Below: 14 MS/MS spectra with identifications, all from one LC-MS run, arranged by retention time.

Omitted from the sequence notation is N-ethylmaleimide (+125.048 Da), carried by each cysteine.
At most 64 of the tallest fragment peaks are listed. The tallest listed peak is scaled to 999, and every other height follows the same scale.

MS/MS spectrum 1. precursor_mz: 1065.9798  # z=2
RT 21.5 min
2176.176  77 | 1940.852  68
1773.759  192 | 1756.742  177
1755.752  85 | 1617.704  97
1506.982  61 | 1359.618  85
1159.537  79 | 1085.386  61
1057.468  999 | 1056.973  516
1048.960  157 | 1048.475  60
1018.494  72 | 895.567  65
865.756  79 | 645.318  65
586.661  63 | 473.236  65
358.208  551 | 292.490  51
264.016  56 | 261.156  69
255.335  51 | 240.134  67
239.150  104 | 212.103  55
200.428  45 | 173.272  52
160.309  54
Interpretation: QKEQEEAEQNQSGATDPNK (confidence 0.90)
Peaks accounted for:
212.103: internal PN
239.150: b2-H2O
240.134: b2-NH3
261.156: y2
358.208: y3
473.236: y4
645.318: y6
1056.973: parent-H2O++
1057.468: parent-NH3++
1159.537: y11
1359.618: y13
1617.704: y15
1755.752: b16-H2O
1756.742: b16-NH3
1773.759: b16

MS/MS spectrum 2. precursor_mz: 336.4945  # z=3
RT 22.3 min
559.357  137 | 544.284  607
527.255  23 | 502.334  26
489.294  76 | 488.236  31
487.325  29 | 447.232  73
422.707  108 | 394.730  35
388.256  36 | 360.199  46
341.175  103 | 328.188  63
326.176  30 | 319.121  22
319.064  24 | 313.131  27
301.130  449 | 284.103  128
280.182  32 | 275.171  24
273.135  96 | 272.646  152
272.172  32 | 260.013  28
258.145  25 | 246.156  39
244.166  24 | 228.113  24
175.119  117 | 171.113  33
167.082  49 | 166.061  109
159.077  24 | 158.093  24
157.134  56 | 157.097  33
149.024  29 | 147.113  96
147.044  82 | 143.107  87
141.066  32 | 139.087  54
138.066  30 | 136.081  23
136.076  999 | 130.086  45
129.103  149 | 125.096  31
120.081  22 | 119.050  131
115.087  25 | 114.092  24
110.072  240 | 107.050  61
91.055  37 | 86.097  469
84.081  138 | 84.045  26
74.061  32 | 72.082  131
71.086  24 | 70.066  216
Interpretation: YYHPSNAR (confidence 0.99)
Peaks accounted for:
70.066: P immonium
110.072: H immonium
136.076: Y immonium
158.093: y1-NH3
175.119: y1
246.156: y2
272.646: y5++
273.135: internal YH-CO
301.130: internal YH
341.175: y6++
360.199: y3
422.707: y7++
447.232: y4
527.255: y5-NH3
544.284: y5

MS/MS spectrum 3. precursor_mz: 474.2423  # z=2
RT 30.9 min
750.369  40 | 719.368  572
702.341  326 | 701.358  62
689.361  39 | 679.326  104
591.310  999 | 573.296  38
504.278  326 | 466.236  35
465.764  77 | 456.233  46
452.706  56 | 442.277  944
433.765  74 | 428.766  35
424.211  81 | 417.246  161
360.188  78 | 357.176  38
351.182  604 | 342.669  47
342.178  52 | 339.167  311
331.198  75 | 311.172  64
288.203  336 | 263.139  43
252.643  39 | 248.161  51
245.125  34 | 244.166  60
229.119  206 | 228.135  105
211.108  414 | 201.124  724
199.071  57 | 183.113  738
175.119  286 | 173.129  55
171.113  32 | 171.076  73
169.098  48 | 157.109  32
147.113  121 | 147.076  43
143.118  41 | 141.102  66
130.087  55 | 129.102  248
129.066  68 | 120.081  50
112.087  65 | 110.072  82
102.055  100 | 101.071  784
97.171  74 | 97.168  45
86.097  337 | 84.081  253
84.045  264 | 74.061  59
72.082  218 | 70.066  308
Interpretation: EVQSSELR (confidence 0.99)
Peaks accounted for:
72.082: V immonium
84.045: E-H2O immonium
86.097: L/I immonium
101.071: Q immonium
102.055: a1
112.087: R-NH3 immonium
157.109: y1-H2O
175.119: y1
201.124: a2
211.108: b2-H2O
228.135: internal VQ
229.119: b2
252.643: y4++
288.203: y2
339.167: b3-H2O
351.182: y6-H2O++
357.176: b3
360.188: y6++
417.246: y3
504.278: y4
573.296: y5-H2O
591.310: y5
701.358: y6-H2O
702.341: y6-NH3
719.368: y6

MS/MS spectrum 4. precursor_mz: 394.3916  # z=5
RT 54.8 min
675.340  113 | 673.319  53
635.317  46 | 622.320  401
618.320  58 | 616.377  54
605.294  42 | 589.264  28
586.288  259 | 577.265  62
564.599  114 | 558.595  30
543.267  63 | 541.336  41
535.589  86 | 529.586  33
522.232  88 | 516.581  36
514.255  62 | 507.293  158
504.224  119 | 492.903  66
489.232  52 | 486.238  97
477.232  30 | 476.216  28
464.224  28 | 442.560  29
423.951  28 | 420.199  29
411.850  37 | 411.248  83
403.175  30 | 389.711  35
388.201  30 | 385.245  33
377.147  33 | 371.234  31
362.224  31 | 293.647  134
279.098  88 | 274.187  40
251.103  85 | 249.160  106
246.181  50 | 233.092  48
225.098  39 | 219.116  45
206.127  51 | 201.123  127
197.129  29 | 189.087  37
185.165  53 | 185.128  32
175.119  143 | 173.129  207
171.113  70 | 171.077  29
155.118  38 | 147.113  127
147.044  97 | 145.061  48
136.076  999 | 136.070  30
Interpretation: YLSGASHYIHSGM(+15.99)HHVR (confidence 0.98)
Peaks accounted for:
136.076: Y immonium
175.119: y1
206.127: y3++
249.160: a2
274.187: y2
388.201: y7-CH4SO++
411.248: y3
420.199: y7++
492.903: y12+++
516.581: y13+++
535.589: y14+++
564.599: y15+++

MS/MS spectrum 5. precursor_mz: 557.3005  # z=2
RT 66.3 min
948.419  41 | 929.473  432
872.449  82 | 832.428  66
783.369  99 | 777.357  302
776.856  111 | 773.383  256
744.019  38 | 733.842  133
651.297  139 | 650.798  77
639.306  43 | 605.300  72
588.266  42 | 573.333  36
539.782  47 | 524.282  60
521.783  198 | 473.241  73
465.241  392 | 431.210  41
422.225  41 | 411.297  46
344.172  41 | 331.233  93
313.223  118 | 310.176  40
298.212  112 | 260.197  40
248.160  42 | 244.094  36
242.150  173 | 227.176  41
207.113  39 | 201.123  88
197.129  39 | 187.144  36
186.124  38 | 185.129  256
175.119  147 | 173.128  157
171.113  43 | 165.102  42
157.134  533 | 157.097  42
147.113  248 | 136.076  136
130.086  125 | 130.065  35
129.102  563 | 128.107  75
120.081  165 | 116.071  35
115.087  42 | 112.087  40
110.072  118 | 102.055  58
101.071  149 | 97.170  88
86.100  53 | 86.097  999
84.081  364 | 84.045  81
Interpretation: ALGVGKDYYK (confidence 0.99)
Peaks accounted for:
84.081: K-NH3 immonium
86.097: L/I immonium
129.102: y1-H2O
130.086: y1-NH3
136.076: Y immonium
147.113: y1
157.097: internal GV
157.134: a2
171.113: internal LG
185.129: b2
186.124: internal GK
242.150: b3
310.176: y2
465.241: y8++
473.241: y3
521.783: y9++
588.266: y4
773.383: y6
872.449: y7
929.473: y8

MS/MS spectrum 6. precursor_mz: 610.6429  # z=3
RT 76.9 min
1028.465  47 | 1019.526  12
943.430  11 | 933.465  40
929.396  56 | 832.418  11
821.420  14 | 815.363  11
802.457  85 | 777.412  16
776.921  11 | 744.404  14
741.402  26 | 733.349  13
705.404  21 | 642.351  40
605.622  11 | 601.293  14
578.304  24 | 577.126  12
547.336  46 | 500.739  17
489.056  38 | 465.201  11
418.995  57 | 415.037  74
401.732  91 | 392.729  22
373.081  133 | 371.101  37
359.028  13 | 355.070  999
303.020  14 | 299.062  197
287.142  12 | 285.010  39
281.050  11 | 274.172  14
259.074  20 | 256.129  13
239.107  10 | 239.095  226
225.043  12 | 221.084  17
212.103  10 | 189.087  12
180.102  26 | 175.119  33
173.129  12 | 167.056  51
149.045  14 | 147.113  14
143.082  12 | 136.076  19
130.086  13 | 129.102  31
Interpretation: STSLNHSSDVPGTPFKR (confidence 0.90)
Peaks accounted for:
175.119: y1
189.087: b2
274.172: y4++
392.729: y7-H2O++
401.732: y7++
465.201: b9++
547.336: y4
705.404: y6
802.457: y7
821.420: y15++
929.396: b9
1028.465: b10

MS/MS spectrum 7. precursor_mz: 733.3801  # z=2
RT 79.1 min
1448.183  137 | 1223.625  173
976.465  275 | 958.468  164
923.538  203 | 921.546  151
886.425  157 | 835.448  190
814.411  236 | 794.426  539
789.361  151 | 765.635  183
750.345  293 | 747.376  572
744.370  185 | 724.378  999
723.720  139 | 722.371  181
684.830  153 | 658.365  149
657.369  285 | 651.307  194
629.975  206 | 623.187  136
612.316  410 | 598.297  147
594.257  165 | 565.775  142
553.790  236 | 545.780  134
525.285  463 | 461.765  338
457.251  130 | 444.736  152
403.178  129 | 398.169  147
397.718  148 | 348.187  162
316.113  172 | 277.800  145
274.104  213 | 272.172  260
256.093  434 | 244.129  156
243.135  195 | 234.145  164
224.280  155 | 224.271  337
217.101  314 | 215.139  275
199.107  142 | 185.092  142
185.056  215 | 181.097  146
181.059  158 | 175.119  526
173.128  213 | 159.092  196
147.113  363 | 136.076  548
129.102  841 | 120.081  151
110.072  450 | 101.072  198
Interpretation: EIWDKHLSNAPR (confidence 0.99)
Peaks accounted for:
110.072: H immonium
159.092: W immonium
175.119: y1
215.139: a2
243.135: b2
272.172: y2
397.718: y7++
457.251: y4
461.765: y8++
612.316: y10++
657.369: y6
724.378: parent-H2O++
794.426: y7
1223.625: y10

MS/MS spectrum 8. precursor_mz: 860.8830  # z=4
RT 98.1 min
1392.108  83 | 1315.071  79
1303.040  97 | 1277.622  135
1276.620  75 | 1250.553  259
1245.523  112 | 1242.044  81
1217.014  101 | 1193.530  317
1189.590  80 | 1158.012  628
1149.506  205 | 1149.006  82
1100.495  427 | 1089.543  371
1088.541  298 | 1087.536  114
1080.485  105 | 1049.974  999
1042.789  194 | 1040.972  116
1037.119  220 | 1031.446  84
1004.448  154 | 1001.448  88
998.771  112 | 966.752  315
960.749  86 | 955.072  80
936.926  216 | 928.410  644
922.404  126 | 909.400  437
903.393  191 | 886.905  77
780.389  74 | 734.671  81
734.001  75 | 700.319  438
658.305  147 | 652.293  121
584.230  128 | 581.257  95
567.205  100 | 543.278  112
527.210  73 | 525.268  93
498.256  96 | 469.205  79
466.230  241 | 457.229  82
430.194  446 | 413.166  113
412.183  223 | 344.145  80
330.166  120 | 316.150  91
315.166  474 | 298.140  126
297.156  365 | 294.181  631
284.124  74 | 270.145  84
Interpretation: NSIDLDGPENADTPETTSNKDESTEKADGDFK (confidence 0.99)
Peaks accounted for:
284.124: internal GPE
294.181: y2
297.156: b3-H2O
298.140: b3-NH3
315.166: b3
316.150: internal SID
344.145: internal DLD
412.183: b4-H2O
413.166: b4-NH3
430.194: b4
457.229: internal IDLD
466.230: y4
525.268: b5-H2O
527.210: internal PENAD
543.278: b5
581.257: y5
652.293: y6
658.305: b6
700.319: y19+++
734.001: y20+++
780.389: y7
909.400: y25+++
928.410: y26+++
936.926: y17++
966.752: y27+++
1001.448: y18++
1004.448: y28+++
1040.972: y19-H2O++
1042.789: y29+++
1049.974: y19++
1080.485: y30+++
1100.495: y20++
1149.006: y21-H2O++
1149.506: y21-NH3++
1158.012: y21++
1193.530: y22++
1242.044: y23-NH3++
1250.553: y23++
1315.071: y24++
1392.108: y26++

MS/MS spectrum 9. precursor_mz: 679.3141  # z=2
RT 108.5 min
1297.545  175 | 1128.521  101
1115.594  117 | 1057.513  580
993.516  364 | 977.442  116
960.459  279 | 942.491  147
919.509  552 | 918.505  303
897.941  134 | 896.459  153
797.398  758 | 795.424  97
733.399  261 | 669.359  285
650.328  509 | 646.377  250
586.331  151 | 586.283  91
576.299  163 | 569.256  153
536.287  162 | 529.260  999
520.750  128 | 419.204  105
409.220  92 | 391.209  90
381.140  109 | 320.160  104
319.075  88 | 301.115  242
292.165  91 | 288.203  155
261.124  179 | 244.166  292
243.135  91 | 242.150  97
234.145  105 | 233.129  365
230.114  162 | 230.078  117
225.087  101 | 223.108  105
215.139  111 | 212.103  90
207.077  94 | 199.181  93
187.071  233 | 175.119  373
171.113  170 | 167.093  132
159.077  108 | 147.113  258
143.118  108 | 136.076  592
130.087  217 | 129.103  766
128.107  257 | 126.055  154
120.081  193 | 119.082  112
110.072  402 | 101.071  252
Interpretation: ADNPYFNTM(+15.99)IR (confidence 0.99)
Peaks accounted for:
120.081: F immonium
136.076: Y immonium
159.077: a2
175.119: y1
187.071: b2
288.203: y2
301.115: b3
381.140: b4-NH3
520.750: y8-NH3++
529.260: y8++
536.287: y4
586.283: y9++
586.331: y5-CH4SO
650.328: y5
733.399: y6-CH4SO
797.398: y6
896.459: y7-CH4SO
960.459: y7
993.516: y8-CH4SO
1057.513: y8

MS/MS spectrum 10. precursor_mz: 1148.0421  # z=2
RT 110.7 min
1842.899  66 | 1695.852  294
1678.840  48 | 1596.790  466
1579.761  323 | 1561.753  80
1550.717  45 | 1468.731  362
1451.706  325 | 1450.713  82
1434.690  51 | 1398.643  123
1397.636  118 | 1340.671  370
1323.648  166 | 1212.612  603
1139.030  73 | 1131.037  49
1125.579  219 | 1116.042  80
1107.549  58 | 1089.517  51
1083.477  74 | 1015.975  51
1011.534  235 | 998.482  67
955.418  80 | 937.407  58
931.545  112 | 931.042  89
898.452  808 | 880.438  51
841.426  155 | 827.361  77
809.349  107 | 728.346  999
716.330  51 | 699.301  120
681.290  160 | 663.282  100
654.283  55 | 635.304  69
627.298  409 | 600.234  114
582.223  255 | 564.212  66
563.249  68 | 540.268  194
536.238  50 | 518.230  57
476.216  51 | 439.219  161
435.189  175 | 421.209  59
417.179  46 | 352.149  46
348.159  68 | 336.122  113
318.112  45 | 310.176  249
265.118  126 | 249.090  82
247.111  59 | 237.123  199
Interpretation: TYSTM(+15.99)VQQQSNLGITSTEYK (confidence 0.99)
Peaks accounted for:
237.123: a2
247.111: b2-H2O
249.090: internal TM(+15.99)
265.118: b2
310.176: y2
318.112: internal STM(+15.99)-H2O
336.122: internal STM(+15.99)
348.159: internal TM(+15.99)V
352.149: b3
421.209: y3-H2O
435.189: b4-H2O
439.219: y3
476.216: internal TM(+15.99)VQ
536.238: b5-CH4SO
540.268: y4
582.223: b5-H2O
600.234: b5
627.298: y5
635.304: b6-CH4SO
681.290: b6-H2O
699.301: b6
728.346: y6
809.349: b7-H2O
827.361: b7
841.426: y7
880.438: y8-H2O
898.452: y8
937.407: b8-H2O
955.418: b8
1011.534: y9
1083.477: b9
1116.042: parent-CH4SO++
1125.579: y10
1139.030: parent-H2O++
1212.612: y11
1323.648: y12-NH3
1340.671: y12
1397.636: b12
1398.643: b12 13C
1450.713: y13-H2O
1451.706: y13-NH3
1468.731: y13
1550.717: b14-NH3
1579.761: y14-NH3
1596.790: y14
1678.840: y15-NH3
1695.852: y15
1842.899: y16

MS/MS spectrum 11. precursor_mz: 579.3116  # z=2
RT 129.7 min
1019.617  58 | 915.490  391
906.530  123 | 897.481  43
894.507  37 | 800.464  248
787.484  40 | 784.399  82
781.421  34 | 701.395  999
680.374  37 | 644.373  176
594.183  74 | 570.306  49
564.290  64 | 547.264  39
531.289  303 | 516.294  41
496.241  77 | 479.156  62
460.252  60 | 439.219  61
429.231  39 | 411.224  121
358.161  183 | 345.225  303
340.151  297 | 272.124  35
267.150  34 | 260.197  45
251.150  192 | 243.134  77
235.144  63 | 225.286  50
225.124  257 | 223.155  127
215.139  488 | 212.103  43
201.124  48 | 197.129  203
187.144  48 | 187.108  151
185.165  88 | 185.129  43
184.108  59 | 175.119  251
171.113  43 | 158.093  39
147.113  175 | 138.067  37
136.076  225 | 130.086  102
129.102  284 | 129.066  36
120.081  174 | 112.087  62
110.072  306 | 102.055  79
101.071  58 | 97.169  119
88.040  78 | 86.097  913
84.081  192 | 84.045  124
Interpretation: ELDVGLADGIR (confidence 0.99)
Peaks accounted for:
84.045: E-H2O immonium
86.097: L/I immonium
88.040: D immonium
102.055: a1
112.087: R-NH3 immonium
158.093: y1-NH3
171.113: internal GL
175.119: y1
185.129: internal LA
215.139: a2
225.124: b2-H2O
243.134: b2
272.124: internal DVG
340.151: b3-H2O
345.225: y3
358.161: b3
439.219: b4-H2O
460.252: y4
496.241: b5-H2O
531.289: y5
570.306: parent-H2O++
644.373: y6
701.395: y7
800.464: y8
897.481: y9-H2O
915.490: y9

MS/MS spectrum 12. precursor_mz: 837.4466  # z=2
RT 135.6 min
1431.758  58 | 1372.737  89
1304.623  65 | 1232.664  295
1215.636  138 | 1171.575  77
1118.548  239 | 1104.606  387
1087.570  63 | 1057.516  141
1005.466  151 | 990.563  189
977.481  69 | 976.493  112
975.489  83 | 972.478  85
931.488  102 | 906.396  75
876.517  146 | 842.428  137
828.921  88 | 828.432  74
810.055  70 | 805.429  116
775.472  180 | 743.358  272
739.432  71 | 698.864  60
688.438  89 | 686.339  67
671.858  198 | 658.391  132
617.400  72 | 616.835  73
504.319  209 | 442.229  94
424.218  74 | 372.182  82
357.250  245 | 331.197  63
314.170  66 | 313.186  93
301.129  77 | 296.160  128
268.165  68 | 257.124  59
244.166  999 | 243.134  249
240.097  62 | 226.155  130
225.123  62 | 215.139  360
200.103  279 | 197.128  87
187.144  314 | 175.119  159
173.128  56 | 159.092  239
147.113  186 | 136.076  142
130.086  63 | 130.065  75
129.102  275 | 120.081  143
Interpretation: ELAQQNNTSALFLPK (confidence 0.99)
Peaks accounted for:
120.081: F immonium
129.102: y1-H2O
130.086: y1-NH3
147.113: y1
200.103: internal AQ
215.139: a2
225.123: b2-H2O
226.155: y2-H2O
243.134: b2
244.166: y2
257.124: internal QQ
296.160: b3-H2O
313.186: internal LAQ
314.170: b3
357.250: y3
424.218: b4-H2O
442.229: b4
504.319: y4
616.835: y11++
617.400: y5
671.858: y12-H2O++
688.438: y6
775.472: y7
876.517: y8
990.563: y9
1087.570: y10-NH3
1104.606: y10
1215.636: y11-NH3
1232.664: y11
1431.758: y13

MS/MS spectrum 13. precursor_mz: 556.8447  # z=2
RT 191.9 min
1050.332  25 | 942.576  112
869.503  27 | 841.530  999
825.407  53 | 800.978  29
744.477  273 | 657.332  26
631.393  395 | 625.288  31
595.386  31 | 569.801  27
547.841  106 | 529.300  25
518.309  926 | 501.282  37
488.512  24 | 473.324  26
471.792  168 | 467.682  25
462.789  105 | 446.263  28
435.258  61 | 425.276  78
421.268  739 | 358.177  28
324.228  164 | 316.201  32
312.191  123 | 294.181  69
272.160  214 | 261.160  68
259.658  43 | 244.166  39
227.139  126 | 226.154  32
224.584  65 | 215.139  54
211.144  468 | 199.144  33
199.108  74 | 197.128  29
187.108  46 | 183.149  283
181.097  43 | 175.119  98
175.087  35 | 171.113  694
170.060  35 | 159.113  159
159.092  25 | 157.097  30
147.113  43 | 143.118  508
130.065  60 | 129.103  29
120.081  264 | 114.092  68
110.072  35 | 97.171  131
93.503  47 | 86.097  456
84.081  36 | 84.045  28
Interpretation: GITPLLPVFR (confidence 0.99)
Peaks accounted for:
86.097: L/I immonium
120.081: F immonium
143.118: a2
171.113: b2
175.119: y1
181.097: internal TP-H2O
183.149: internal PL-CO
197.128: internal PV
199.108: internal TP
211.144: internal PL
215.139: internal IT
244.166: a3
272.160: b3
294.181: internal ITP-H2O
312.191: internal ITP
316.201: y5++
324.228: internal PLL
421.268: y7++
425.276: internal ITPL
462.789: y8-H2O++
471.792: y8++
501.282: y4-NH3
518.309: y4
547.841: parent-H2O++
595.386: b6
631.393: y5
744.477: y6
841.530: y7
942.576: y8

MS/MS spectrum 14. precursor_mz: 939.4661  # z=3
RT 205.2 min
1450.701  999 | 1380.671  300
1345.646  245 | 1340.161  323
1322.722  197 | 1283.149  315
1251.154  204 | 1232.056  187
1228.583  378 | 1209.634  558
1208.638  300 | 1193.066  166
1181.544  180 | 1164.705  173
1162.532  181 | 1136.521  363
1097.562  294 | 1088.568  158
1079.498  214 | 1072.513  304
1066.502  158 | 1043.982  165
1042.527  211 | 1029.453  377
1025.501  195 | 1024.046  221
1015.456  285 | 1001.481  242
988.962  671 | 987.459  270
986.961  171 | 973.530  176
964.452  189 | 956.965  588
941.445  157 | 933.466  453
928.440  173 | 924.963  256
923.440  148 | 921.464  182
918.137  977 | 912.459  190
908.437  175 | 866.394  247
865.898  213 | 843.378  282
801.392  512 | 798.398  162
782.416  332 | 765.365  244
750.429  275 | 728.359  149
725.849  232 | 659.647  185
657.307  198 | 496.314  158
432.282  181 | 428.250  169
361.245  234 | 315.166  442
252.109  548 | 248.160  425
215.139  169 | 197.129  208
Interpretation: HNM(+15.99)ELEALREQFSELENANLALTK (confidence 0.99)
Peaks accounted for:
248.160: y2
252.109: b2
361.245: y3
432.282: y4
865.898: b14++
866.394: b14++ 13C
918.137: parent-CH4SO+++
933.466: parent-H2O+++
973.530: y9
986.961: b16++
987.459: b16++ 13C
1024.046: y18++
1043.982: b17++
1079.498: b18++
1088.568: y19++
1136.521: b19++
1193.066: b20++
1209.634: y21++
1228.583: b21++
1251.154: y22-CH4SO++
1283.149: y22++
1340.161: y23++
1450.701: b12-CH4SO

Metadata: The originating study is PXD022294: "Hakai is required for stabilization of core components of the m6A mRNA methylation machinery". This one is from Drosophila melanogaster. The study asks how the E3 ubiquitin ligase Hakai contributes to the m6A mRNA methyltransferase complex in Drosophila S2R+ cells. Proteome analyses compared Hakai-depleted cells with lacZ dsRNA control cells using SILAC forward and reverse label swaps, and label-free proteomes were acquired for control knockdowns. Experimental condition: strain: S2R+; material: cells; genotype: control knockdown (lacZ dsRNA). Protease: trypsin. Measured on Q Exactive Plus (HCD).